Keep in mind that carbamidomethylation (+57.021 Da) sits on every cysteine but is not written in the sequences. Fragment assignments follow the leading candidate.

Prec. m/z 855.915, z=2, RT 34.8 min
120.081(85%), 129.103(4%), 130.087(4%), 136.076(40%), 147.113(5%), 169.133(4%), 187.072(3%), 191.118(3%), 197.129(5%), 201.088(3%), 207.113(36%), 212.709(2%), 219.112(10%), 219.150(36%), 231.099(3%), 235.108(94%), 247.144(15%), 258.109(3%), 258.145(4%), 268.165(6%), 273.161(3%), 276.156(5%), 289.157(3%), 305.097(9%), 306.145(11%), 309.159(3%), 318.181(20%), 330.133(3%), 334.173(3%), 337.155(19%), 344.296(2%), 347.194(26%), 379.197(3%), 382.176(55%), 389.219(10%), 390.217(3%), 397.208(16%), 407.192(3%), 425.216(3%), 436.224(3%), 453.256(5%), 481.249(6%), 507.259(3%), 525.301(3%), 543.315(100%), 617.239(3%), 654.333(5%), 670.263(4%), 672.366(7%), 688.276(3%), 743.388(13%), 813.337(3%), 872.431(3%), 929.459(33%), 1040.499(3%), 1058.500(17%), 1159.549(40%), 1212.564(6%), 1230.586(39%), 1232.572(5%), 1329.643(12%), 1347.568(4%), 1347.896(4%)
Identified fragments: y1 = 147.113, y2 = 276.156, y3 = 347.194, y5 = 543.315, y7 = 743.388, y8 = 872.431, y9 = 929.459, y10 = 1058.500, y11 = 1159.549, y12 = 1230.586, y13 = 1329.643, b2 = 235.108, b3 = 382.176, b4 = 481.249, y1-18 = 129.103, y1-17 = 130.087, y2-18 = 258.145, y5-18 = 525.301, y10-18 = 1040.499, a2 = 207.113, int(PV-28) = 169.133, int(EG) = 187.072, int(AF-28) = 191.118, int(PV) = 197.129, int(EA) = 201.088, int(AF) = 219.112, int(FV-28) = 219.150, int(TE) = 231.099, int(FV) = 247.144, int(GEA) = 258.109, int(PVA) = 268.165, int(AFV) = 318.181, int(AFVA) = 389.219, int(AEPV) = 397.208, immonium F = 120.081, immonium Y = 136.076
Sequence: YAFVATEGEAEPVAEK
Probability correct: 99%
Mods: none
Calculated monoisotopic mass: 1709.8148 Da
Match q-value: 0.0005
From protein: Clustered mitochondria protein homolog (CLU1, A0A8S8ZTN5)
Residues: 819-834
Organism: Sordaria macrospora
Observed mass: 1709.815 Da

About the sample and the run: The specimen is from Sordaria macrospora. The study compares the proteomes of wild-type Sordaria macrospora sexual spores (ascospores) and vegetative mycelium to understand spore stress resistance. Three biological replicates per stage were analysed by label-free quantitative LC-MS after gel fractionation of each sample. Sample conditions: genotype: wild type; medium: SWG medium. Digestion of the proteins employed trypsin. The fragmentation method was HCD, and the measurements were made on Q Exactive HF.